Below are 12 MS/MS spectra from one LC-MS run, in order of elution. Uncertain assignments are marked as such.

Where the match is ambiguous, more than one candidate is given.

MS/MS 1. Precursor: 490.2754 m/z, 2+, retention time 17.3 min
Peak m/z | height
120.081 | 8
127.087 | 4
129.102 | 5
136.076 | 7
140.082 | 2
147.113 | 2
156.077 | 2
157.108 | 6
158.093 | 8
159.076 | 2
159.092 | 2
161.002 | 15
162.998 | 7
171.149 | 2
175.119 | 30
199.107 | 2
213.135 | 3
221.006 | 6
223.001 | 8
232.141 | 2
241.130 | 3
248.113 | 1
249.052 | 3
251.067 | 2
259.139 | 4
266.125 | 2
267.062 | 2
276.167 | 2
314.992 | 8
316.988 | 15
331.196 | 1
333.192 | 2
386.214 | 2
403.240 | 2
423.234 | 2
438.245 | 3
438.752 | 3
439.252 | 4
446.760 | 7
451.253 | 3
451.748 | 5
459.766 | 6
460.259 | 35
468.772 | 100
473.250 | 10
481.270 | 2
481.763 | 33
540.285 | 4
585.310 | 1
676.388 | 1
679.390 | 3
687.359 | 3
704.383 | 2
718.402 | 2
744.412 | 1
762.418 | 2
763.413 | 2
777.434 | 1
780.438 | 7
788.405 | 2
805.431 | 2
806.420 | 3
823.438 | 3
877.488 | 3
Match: RTQK(+43.01)FTR, 90%
Calculated monoisotopic mass: 978.5359 Da
Cleavages seen: 5 of 6
Stretches of unproven order: T2-Q3
Peaks accounted for:
m/z 120.081: F immonium
m/z 157.108: y1-H2O+
m/z 158.093: y1-NH3+
m/z 175.119: y1+
m/z 241.130: b2-NH3+
m/z 259.139: y2-NH3+
m/z 276.167: y2+
m/z 386.214: b3+
m/z 423.234: y3+
m/z 481.270: precursor-H2O++
m/z 481.763: precursor-NH3++
m/z 540.285: b4-NH3+
m/z 676.388: a5+
m/z 687.359: b5-NH3+
m/z 704.383: b5+
m/z 777.434: a6+
m/z 788.405: b6-NH3+
m/z 805.431: b6+
m/z 806.420: y6-NH3+
m/z 823.438: y6+

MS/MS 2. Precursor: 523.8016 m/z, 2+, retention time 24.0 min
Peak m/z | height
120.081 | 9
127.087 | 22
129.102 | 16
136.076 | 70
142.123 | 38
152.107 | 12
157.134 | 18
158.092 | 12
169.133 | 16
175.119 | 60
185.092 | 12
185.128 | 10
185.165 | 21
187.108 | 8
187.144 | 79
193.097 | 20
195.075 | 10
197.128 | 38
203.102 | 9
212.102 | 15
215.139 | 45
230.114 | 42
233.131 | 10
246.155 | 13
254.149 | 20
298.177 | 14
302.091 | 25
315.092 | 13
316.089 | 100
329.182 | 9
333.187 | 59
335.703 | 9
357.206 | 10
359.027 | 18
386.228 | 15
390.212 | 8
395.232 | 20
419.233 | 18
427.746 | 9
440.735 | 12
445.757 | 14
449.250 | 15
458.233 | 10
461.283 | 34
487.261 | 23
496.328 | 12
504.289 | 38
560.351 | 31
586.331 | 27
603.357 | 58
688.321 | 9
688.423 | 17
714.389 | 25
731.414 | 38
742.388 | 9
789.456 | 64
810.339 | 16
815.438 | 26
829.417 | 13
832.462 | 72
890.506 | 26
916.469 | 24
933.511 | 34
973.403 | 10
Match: ITTQVK(+43.01)GTR, 90%
Calculated monoisotopic mass: 1045.5880 Da
Cleavages seen: 7 of 8
Stretches of unproven order: G7-T8
Peaks accounted for:
m/z 158.092: y1-NH3+
m/z 175.119: y1+
m/z 185.092: TT-H2O internal
m/z 187.144: a2+
m/z 197.128: b2-H2O+
m/z 203.102: TT internal
m/z 212.102: TQ-H2O internal
m/z 215.139: b2+
m/z 230.114: TQ internal
m/z 298.177: b3-H2O+
m/z 329.182: TQV internal
m/z 333.187: y3+
m/z 357.206: y6-H2O++
m/z 487.261: y4-NH3+
m/z 504.289: y4+
m/z 586.331: y5-NH3+
m/z 603.357: y5+
m/z 714.389: y6-NH3+
m/z 731.414: y6+
m/z 815.438: y7-NH3+
m/z 832.462: y7+
m/z 933.511: y8+

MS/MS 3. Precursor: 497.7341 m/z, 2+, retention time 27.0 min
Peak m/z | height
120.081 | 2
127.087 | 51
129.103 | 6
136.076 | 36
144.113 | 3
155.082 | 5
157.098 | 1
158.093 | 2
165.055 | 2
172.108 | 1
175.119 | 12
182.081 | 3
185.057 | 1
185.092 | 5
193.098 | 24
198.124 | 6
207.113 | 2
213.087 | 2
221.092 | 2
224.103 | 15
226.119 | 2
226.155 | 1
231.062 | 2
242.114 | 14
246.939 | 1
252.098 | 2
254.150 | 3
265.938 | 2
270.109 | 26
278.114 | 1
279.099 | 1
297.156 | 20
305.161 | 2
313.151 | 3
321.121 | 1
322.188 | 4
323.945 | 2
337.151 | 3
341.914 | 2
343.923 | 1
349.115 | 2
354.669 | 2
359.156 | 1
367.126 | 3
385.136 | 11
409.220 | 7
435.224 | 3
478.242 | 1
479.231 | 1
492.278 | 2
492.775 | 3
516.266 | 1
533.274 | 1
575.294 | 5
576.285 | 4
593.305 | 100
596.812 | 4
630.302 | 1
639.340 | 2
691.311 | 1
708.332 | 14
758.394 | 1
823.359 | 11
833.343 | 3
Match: K(+43.01)DDPSSFR, 45% or (+43.01)-KDDPSSFR, 40%
Same sequence; the site is what is uncertain.
Peaks accounted for for the leading candidate:
m/z 120.081: F immonium
m/z 144.113: a1+
m/z 157.098: PS-CO internal
m/z 158.093: y1-NH3+
m/z 175.119: y1+
m/z 185.092: PS internal
m/z 213.087: DP internal
m/z 231.062: DD internal
m/z 270.109: b2-NH3+
m/z 297.156: y5++
m/z 305.161: y2-NH3+
m/z 322.188: y2+
m/z 354.669: y6++
m/z 385.136: b3-NH3+
m/z 409.220: y3+
m/z 478.242: y4-H2O+
m/z 575.294: y5-H2O+
m/z 593.305: y5+
m/z 691.311: y6-NH3+
m/z 708.332: y6+
m/z 823.359: y7+

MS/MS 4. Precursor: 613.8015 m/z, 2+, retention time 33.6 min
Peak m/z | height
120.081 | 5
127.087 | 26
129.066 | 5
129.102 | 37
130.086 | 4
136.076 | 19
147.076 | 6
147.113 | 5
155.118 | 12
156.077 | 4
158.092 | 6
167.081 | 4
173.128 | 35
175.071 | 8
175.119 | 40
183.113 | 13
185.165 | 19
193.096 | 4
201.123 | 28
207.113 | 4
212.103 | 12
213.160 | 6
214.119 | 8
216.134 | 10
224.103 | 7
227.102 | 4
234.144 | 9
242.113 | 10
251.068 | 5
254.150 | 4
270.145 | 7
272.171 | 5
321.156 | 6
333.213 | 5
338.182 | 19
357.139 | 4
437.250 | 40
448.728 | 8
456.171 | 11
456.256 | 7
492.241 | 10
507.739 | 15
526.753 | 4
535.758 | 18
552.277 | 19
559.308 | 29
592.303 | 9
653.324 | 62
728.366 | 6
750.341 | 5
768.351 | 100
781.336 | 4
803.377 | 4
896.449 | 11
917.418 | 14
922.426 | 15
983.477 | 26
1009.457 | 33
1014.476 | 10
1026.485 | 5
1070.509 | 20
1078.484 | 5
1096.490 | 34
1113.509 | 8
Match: no confident match

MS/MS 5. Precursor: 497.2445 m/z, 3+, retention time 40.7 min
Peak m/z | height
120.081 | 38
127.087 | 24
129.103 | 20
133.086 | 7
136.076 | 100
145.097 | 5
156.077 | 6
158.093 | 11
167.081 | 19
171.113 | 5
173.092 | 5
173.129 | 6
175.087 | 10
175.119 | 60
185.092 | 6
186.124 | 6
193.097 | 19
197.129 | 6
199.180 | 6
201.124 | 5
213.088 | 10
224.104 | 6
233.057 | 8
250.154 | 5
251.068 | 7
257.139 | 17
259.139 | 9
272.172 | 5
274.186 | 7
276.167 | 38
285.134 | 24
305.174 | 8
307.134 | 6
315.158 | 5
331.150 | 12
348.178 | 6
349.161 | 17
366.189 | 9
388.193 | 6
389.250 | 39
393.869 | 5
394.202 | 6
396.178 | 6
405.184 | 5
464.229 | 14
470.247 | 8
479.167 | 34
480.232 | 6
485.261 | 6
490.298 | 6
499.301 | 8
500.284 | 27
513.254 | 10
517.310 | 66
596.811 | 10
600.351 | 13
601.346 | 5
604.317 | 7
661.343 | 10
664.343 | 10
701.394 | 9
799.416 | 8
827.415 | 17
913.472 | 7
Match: GK(+43.01)HFPDTM(+15.99)QLTR, 85%
Calculated monoisotopic mass: 1488.7143 Da
Cleavages seen: 7 of 11
Stretches of unproven order: G1-H3, P5-T7
Peaks accounted for:
m/z 120.081: F immonium
m/z 158.093: y1-NH3+
m/z 175.087: b3-NH3++
m/z 175.119: y1+
m/z 185.092: PD-CO internal
m/z 186.124: y3-H2O++
m/z 213.088: PD internal
m/z 250.154: y4-H2O++
m/z 257.139: HF-CO internal
m/z 259.139: y2-NH3+
m/z 276.167: y2+
m/z 285.134: HF internal
m/z 348.178: b3-H2O+
m/z 349.161: b3-NH3+
m/z 366.189: b3+
m/z 389.250: y3+
m/z 405.184: b7-NH3++
m/z 480.232: y8-H2O++
m/z 485.261: a4+
m/z 499.301: y4-H2O+
m/z 500.284: y4-NH3+
m/z 513.254: b4+
m/z 517.310: y4+
m/z 600.351: y5-CH4SO+
m/z 664.343: y5+
m/z 701.394: y6-CH4SO+
m/z 913.472: y8-CH4SO+

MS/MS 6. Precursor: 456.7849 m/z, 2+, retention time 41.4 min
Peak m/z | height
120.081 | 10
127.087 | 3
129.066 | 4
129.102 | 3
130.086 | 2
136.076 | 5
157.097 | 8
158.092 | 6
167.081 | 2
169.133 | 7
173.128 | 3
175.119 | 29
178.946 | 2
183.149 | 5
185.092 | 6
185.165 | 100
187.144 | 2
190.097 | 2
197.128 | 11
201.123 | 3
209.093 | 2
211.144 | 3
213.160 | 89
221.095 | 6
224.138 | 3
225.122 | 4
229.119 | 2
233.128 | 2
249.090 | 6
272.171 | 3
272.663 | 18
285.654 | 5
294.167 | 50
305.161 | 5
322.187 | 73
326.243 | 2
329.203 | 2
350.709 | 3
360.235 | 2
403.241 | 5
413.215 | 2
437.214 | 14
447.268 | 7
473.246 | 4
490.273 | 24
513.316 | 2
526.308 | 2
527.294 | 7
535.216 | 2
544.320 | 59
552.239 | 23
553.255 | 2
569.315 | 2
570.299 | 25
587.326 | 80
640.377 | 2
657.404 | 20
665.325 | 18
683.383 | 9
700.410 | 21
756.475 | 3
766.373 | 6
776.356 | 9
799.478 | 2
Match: LVLPSGK(+43.01)R, 90%
Calculated monoisotopic mass: 911.5553 Da
Cleavages seen: 6 of 7
Stretches of unproven order: G6-K7
Peaks accounted for:
m/z 157.097: PS-CO internal
m/z 158.092: y1-NH3+
m/z 167.081: PS-H2O internal
m/z 175.119: y1+
m/z 183.149: LP-CO internal
m/z 185.092: PS internal
m/z 185.165: a2+
m/z 211.144: LP internal
m/z 213.160: b2+
m/z 285.654: y5-NH3++
m/z 294.167: y5++
m/z 326.243: b3+
m/z 350.709: y6++
m/z 403.241: y3+
m/z 413.215: PSGK(+43.01) internal
m/z 473.246: y4-NH3+
m/z 490.273: y4+
m/z 569.315: y5-H2O+
m/z 570.299: y5-NH3+
m/z 587.326: y5+
m/z 683.383: y6-NH3+
m/z 700.410: y6+
m/z 799.478: y7+

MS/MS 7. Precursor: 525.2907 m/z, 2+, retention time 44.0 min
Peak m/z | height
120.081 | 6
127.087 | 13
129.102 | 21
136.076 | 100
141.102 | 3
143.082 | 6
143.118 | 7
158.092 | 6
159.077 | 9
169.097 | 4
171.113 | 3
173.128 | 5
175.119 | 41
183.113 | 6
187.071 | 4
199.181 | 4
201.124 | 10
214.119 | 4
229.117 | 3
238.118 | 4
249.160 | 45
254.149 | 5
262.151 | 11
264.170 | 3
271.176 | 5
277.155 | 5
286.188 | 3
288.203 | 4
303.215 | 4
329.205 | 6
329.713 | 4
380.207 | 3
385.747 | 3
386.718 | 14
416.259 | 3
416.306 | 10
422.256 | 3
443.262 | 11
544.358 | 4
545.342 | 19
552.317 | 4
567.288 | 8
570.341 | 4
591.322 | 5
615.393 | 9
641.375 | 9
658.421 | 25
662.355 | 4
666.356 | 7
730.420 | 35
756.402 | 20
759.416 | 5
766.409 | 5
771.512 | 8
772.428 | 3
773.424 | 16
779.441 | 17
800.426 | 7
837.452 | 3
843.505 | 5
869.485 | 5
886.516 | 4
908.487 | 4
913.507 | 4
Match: not identified

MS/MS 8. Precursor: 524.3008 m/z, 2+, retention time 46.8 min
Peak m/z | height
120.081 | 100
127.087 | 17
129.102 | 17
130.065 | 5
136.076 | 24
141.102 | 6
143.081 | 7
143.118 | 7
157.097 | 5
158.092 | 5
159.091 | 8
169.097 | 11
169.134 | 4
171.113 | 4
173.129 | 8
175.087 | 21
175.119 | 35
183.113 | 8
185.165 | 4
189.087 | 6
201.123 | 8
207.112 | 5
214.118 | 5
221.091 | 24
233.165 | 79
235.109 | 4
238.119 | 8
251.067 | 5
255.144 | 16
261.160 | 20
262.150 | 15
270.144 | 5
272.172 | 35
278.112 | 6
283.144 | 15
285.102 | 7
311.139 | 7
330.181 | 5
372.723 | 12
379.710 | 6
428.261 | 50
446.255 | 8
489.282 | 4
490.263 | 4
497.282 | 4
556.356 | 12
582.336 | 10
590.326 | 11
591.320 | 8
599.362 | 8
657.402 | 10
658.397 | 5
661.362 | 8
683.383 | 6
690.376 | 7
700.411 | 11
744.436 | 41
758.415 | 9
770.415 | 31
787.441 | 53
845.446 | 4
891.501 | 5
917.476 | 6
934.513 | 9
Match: LFSTK(+43.01)GVPR, 90%
Calculated monoisotopic mass: 1046.5873 Da
Cleavages seen: 7 of 8
Stretches of unproven order: G6-V7
Peaks accounted for:
m/z 120.081: F immonium
m/z 129.102: GV-CO internal
m/z 157.097: GV internal
m/z 158.092: y1-NH3+
m/z 175.119: y1+
m/z 189.087: ST internal
m/z 207.112: FS-CO internal
m/z 233.165: a2+
m/z 235.109: FS internal
m/z 255.144: y2-NH3+
m/z 261.160: b2+
m/z 272.172: y2+
m/z 330.181: b3-H2O+
m/z 379.710: b7-H2O++
m/z 428.261: y4+
m/z 582.336: y5-NH3+
m/z 599.362: y5+
m/z 683.383: y6-NH3+
m/z 700.411: y6+
m/z 758.415: b7-H2O+
m/z 770.415: y7-NH3+
m/z 787.441: y7+
m/z 917.476: y8-NH3+
m/z 934.513: y8+

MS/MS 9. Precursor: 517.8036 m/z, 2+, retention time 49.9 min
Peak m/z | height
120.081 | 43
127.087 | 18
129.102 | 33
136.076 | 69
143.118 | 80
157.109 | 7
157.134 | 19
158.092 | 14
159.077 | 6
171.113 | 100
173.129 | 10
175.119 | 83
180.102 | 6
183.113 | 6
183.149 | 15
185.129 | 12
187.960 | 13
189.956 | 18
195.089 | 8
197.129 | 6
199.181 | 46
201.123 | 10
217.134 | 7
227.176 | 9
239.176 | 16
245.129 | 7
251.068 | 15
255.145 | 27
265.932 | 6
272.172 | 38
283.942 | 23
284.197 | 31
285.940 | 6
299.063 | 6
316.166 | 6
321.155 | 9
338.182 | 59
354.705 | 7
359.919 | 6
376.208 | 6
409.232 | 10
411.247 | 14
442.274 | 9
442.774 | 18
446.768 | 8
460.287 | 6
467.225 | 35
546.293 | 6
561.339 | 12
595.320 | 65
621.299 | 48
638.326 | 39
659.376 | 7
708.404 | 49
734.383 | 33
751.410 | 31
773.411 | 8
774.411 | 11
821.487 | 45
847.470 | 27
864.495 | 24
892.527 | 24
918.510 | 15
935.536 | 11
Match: VALIK(+43.01)EYR, 90%
Calculated monoisotopic mass: 1033.5920 Da
Cleavages seen: 7 of 7
Stretches of unproven order: none
Peaks accounted for:
m/z 136.076: Y immonium
m/z 143.118: a2+
m/z 157.109: y1-H2O+
m/z 157.134: AL-CO internal
m/z 158.092: y1-NH3+
m/z 171.113: b2+
m/z 175.119: y1+
m/z 185.129: AL internal
m/z 199.181: LI-CO internal
m/z 227.176: LI internal
m/z 284.197: b3+
m/z 321.155: y2-NH3+
m/z 338.182: y2+
m/z 376.208: y5++
m/z 467.225: y3+
m/z 621.299: y4-NH3+
m/z 638.326: y4+
m/z 734.383: y5-NH3+
m/z 751.410: y5+
m/z 847.470: y6-NH3+
m/z 864.495: y6+
m/z 918.510: y7-NH3+
m/z 935.536: y7+

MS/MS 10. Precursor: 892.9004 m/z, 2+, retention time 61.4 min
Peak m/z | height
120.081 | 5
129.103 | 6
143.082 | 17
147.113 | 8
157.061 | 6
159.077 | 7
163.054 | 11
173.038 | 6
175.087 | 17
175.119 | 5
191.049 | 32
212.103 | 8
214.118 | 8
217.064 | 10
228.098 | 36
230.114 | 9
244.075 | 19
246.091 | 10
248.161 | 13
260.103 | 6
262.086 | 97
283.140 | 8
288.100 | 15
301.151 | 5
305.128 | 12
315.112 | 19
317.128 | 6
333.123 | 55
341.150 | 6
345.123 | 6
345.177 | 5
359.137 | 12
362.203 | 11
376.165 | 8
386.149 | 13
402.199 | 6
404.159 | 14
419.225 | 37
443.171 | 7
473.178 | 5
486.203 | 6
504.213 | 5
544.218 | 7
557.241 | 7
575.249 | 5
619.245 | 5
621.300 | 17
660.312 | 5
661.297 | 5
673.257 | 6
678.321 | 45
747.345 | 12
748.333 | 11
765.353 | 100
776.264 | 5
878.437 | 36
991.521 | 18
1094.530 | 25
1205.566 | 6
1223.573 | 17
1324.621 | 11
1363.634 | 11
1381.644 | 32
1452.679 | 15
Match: SCAAAGTECLISGW[+15.9949]GNTK, 40%
Peaks accounted for:
m/z 129.103: y1-H2O+
m/z 143.082: AA internal
m/z 147.113: y1+
m/z 159.077: GT internal
m/z 163.054: a2+
m/z 173.038: b2-H2O+
m/z 191.049: b2+
m/z 212.103: AGT-H2O internal
m/z 214.118: AAA internal
m/z 230.114: AGT internal
m/z 244.075: b3-H2O+
m/z 246.091: CAA internal
m/z 248.161: y2+
m/z 260.103: GW[+15.9949] internal
m/z 262.086: b3+
m/z 301.151: AAGT internal
m/z 305.128: a4+
m/z 315.112: b4-H2O+
m/z 317.128: CAAA internal
m/z 333.123: b4+
m/z 345.177: y3-NH3+
m/z 362.203: y3+
m/z 376.165: a5+
m/z 386.149: b5-H2O+
m/z 402.199: y4-NH3+
m/z 404.159: b5+
m/z 419.225: y4+
m/z 443.171: b6-H2O+
m/z 544.218: b7-H2O+
m/z 621.300: y5+
m/z 660.312: y6-H2O+
m/z 661.297: y6-NH3+
m/z 673.257: b8-H2O+
m/z 678.321: y6+
m/z 747.345: y7-H2O+
m/z 748.333: y7-NH3+
m/z 765.353: y7+
m/z 776.264: b9-H2O+
m/z 878.437: y8+
m/z 991.521: y9+
m/z 1094.530: y10+
m/z 1205.566: y11-H2O+
m/z 1223.573: y11+
m/z 1324.621: y12+
m/z 1363.634: y13-H2O+
m/z 1381.644: y13+
m/z 1452.679: y14+

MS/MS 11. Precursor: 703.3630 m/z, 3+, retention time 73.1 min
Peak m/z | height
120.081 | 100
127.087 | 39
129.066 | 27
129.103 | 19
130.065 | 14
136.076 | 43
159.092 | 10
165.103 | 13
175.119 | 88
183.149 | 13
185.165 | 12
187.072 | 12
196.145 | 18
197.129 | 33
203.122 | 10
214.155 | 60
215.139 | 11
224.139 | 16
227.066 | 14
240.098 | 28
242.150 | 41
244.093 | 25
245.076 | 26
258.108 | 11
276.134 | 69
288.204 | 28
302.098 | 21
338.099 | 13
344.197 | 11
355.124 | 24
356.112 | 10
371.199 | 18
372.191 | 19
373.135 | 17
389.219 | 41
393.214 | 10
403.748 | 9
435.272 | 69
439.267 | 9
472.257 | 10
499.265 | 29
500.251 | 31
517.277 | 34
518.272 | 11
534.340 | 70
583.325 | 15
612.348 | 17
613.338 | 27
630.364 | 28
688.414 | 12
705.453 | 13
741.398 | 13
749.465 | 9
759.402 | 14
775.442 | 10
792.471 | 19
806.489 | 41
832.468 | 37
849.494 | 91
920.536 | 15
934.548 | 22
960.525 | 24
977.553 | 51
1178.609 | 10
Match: none found

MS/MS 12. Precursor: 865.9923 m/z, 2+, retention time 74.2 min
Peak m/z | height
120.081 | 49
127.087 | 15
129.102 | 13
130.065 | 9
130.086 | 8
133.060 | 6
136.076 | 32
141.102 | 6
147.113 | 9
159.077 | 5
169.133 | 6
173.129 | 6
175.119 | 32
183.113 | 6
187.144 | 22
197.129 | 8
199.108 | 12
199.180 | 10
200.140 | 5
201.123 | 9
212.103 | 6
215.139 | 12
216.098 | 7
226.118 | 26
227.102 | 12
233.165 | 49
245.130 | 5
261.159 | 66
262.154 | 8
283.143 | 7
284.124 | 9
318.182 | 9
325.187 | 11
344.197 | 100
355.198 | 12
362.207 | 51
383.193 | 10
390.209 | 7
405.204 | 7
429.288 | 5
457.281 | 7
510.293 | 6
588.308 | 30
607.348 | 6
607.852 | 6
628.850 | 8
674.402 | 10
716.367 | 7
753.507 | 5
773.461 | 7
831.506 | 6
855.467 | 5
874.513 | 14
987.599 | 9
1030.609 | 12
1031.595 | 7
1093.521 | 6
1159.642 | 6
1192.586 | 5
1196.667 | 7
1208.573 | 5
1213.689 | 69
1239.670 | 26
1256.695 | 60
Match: FITIPEGVTVTIK(+43.01)NR, 90%
Calculated monoisotopic mass: 1729.9727 Da
Cleavages seen: 9 of 14
Stretches of unproven order: F1-I2, G7-V8, T11-N14
Peaks accounted for:
m/z 120.081: F immonium
m/z 173.129: VT-CO internal
m/z 175.119: y1+
m/z 183.113: VT-H2O internal
m/z 187.144: IT-CO internal
m/z 197.129: IT-H2O internal
m/z 199.108: PE-CO internal
m/z 201.123: VT internal
m/z 215.139: IT internal
m/z 227.102: PE internal
m/z 233.165: a2+
m/z 261.159: b2+
m/z 284.124: PEG internal
m/z 344.197: b3-H2O+
m/z 362.207: b3+
m/z 383.193: PEGV internal
m/z 457.281: b4-H2O+
m/z 628.850: y11++
m/z 674.402: y5+
m/z 773.461: y6+
m/z 874.513: y7+
m/z 1030.609: y9+
m/z 1159.642: y10+
m/z 1239.670: y11-NH3+
m/z 1256.695: y11+

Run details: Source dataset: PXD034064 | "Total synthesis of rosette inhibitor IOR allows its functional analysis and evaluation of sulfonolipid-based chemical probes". Protein cleavage by trypsin.